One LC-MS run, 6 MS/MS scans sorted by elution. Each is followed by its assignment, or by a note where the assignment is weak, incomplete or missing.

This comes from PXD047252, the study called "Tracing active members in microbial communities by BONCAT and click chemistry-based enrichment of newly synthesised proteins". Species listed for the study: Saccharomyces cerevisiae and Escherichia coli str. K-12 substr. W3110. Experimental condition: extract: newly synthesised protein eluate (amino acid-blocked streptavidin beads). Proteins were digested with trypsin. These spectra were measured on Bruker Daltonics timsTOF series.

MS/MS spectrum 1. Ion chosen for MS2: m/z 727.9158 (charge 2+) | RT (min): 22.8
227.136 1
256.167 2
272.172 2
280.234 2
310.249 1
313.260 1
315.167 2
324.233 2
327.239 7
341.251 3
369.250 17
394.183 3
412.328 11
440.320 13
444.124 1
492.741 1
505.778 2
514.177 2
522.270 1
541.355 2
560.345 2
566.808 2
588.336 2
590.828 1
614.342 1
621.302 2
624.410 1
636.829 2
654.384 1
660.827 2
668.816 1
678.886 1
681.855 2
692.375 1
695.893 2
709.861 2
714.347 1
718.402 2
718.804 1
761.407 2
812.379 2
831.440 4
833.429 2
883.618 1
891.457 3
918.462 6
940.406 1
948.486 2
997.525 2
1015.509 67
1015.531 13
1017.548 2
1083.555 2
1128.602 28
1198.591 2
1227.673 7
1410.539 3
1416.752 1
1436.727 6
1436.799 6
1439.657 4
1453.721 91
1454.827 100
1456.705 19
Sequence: VKVLPSGVESNVAR
Certainty: 0.90
Error: -5.7 ppm | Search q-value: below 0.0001 | Precursor neutral mass: 1453.817 Da
Ions assigned:
ion	m/z
b3	327.24
a4	412.33
b4	440.32
y12(2+)	614.34
b6	624.41
y8	831.44
y9	918.46
y10-H2O	997.53
y10	1015.51
y11	1128.60
y12	1227.67
precursor	1454.83

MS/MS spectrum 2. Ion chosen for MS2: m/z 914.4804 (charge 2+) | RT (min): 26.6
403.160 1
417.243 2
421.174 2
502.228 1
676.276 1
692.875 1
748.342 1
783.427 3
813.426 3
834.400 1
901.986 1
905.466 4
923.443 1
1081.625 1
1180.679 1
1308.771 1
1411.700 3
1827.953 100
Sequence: FDGTVEVKDGHLIVNGK
Certainty: 0.90
Error: -3.5 ppm | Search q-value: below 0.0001 | Precursor neutral mass: 1826.946 Da
Ions assigned:
ion	m/z
b4-H2O	403.16
y4	417.24
b4	421.17
b5-H2O	502.23
b7	748.34
y15(2+)	783.43
precursor-H2O(2+)	905.47
b13	1411.70

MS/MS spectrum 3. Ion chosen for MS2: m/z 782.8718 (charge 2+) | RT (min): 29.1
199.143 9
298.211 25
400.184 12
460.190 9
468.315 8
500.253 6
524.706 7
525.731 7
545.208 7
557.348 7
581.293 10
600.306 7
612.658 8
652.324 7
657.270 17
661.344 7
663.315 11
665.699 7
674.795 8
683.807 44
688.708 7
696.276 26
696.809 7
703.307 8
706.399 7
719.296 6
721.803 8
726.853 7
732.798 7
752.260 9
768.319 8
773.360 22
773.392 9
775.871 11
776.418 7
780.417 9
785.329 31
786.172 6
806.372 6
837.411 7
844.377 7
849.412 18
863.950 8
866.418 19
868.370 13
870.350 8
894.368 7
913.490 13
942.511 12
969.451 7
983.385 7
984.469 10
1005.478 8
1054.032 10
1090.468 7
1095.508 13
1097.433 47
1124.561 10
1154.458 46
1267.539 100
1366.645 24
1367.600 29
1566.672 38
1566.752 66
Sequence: VVVLGGGDTAM(ox)DC(cam)VR
Certainty: 0.99
Error: -6.0 ppm | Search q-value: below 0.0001 | Precursor neutral mass: 1563.729 Da
Ions assigned:
ion	m/z
b2	199.14
b3	298.21
b5	468.32
y13-H2O(2+)	674.80
y13(2+)	683.81
y5	696.28
b9-H2O	780.42
y7	868.37
y8	983.39
y10	1097.43
y11	1154.46
y12	1267.54

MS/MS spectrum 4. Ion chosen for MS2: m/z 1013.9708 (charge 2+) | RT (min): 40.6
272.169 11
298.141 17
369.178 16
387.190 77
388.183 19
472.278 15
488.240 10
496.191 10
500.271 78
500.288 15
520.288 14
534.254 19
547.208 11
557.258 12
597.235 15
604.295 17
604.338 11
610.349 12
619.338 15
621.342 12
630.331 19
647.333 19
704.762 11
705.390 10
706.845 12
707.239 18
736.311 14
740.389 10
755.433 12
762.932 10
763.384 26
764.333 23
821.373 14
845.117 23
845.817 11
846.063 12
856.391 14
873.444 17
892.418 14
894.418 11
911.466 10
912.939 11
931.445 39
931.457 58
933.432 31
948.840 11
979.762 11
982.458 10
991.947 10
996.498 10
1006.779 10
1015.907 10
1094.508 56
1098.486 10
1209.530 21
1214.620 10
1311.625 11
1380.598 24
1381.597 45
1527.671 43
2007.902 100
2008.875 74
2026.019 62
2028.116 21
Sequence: DSLAIFGNDYPTEDGTGVR
Certainty: 0.99
Error: -0.5 ppm | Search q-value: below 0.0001 | Precursor neutral mass: 2025.927 Da
Ions assigned:
ion	m/z
b3-H2O	298.14
b4-H2O	369.18
b4	387.19
a5	472.28
b5	500.27
y6	604.30
a6	619.34
b6	647.33
y14(2+)	764.33
y16(2+)	856.39
y17(2+)	912.94
y9	931.45
b9	933.43
y10	1094.51
y11	1209.53
y13	1380.60
y14	1527.67

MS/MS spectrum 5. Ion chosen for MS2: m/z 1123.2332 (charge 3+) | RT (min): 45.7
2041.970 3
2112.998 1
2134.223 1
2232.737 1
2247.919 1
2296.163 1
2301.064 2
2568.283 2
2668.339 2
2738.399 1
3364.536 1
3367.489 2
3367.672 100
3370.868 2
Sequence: LGEAMQAVQFGNPAERNDIAMGPLINAAALER
Certainty: 0.60
Precursor neutral mass: 3366.678 Da
Ions assigned:
ion	m/z
b19	2041.97
b20	2113.00
b22	2301.06
y24	2568.28
y26	2738.40
precursor	3367.67

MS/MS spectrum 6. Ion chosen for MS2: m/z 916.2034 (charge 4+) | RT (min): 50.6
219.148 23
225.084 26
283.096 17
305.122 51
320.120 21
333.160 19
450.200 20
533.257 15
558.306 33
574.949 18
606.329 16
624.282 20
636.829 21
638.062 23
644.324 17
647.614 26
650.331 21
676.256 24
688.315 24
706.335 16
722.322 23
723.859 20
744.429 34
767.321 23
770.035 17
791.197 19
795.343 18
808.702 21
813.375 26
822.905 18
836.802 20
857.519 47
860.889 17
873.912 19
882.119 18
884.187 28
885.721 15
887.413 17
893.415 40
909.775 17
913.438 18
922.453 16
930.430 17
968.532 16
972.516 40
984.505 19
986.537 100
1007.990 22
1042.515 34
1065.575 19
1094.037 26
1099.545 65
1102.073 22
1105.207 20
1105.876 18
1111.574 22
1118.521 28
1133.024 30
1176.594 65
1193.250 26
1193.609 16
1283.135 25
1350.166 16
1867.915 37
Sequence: FANPQEGSVVFDDQIRGPIEFSNQELDDLIIR
Certainty: 0.60
Precursor neutral mass: 3660.784 Da
Ions assigned:
ion	m/z
b3	333.16
y10-NH3(2+)	606.33
y6	744.43
y7	857.52
b16-H2O(2+)	893.42
b17-NH3(2+)	922.45
b9	930.43
y8-H2O	968.53
y8	986.54
b11	1176.59